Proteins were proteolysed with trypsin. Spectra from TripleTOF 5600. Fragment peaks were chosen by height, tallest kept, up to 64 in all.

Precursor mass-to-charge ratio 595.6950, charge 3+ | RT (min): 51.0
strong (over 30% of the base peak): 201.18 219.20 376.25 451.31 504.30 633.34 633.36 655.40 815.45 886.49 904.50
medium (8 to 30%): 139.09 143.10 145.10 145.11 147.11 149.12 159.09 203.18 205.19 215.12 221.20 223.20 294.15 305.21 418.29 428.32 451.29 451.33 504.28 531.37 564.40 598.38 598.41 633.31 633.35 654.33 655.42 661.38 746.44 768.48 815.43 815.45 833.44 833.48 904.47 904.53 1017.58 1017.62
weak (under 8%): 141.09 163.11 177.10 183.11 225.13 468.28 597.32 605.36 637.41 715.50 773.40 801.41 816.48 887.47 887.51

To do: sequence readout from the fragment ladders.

Neutral precursor mass: 1784.063 Da, from m/z 595.6950 at charge 3+.

Take water plus a proton (19.018) as the start and read the y series from the C-terminus:
y1 451.31: +432.29 = K(+304.21)
y2 598.38: +147.07 = F
y3 655.40: +57.02 = G
y4 768.48: +113.08 = L/I
The gap from the last y ion to the whole peptide (MH+) is 1016.59, which corresponds to residues left unassigned

b ladder (N-terminus first), start = proton (1.007):
b1 376.25: +375.24 = A with the terminal +304.21
b2 504.30: +128.05 = Q
b3 633.35: +129.05 = E
b4 746.44: +113.09 = L/I
b5 833.48: +87.04 = S
b6 904.50: +71.02 = A
b7 1017.58: +113.08 = L/I

(+304.21)-AQELSALLGFK(+304.21), calculated mass 1784.066 Da, is the peptide that was matched. The ladders do not distinguish L from I.

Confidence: 99%
Peak labels: 655.40 is y3 | 451.31 is y1 | 904.50 is b6 | 504.30 is b2 | 815.45 is b5-H2O | 376.25 is b1 | 886.49 is b6-H2O | 305.21 is tag ion | 746.44 is b4 | 598.38 is y2 | 768.48 is y4 | 1017.58 is b7 | 833.48 is b5 | 633.35 is b3 | 887.47 is b6-NH3 | 605.36 is a3